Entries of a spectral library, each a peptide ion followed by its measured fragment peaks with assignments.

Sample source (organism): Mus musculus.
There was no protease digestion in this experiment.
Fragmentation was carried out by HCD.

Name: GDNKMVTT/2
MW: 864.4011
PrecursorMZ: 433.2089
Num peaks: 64
102.056 13 y1-H2O
104.054 7 imm(M)
110.072 26
116.071 15
120.066 100 y1
120.081 14
122.028 9
127.051 33
127.087 7
129.103 61
130.050 43
130.087 7
131.082 11
136.062 19
136.076 35
145.061 55 a2
147.077 11
147.113 8
148.061 5
155.082 8
156.077 11
159.077 20
161.045 6
162.022 13
173.056 19 b2
175.119 8
177.033 8
179.049 25
184.170 15
185.093 51
187.108 6
199.072 7
201.124 9
203.103 41 y2-H2O
209.093 6
221.114 40 y2
226.119 14
233.060 10
235.622 6
243.146 10
276.167 6
279.643 5
287.070 8
287.099 6 b3
297.117 9
308.092 10
309.158 11
329.174 11
329.194 10
332.172 11
374.187 6 int NKM
380.158 11
414.250 10
415.197 28 b4
425.731 9
473.255 11 int NKMV
528.225 15 b5-H2O
535.272 8
546.236 23 b5
628.277 7 b6-NH3
645.304 32 b6
693.362 5 y6
728.342 6 b7-H2O
746.352 8 b7
Est. probability: 0.99